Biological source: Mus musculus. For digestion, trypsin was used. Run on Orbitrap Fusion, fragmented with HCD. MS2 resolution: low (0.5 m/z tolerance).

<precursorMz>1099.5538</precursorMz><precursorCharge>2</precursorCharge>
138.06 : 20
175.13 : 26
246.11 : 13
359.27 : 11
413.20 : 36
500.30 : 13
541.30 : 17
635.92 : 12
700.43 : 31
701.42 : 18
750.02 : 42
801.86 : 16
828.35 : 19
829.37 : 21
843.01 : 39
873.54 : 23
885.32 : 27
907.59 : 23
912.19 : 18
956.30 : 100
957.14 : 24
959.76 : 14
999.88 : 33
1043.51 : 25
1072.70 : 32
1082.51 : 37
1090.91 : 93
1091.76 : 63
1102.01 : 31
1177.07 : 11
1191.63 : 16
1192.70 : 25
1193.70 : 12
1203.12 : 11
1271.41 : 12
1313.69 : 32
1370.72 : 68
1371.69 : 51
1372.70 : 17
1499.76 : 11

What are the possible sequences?
LSSPEADKGPEEEENKVLAR, 0.99

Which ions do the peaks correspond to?
y1 175.13, y2 246.11, y3 359.27, y6 700.43, y6+i 701.42, y13^2 or b14^2 750.02, b8 828.35, y7 829.37, y15^2 843.01, b9 885.32, y16^2 907.59, y17^2 956.30, y18^2 999.88, p-H2O^2 1090.91, y11 1313.69, y12 1370.72, y12+i 1371.69

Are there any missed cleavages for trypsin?
2, after K8 and K16.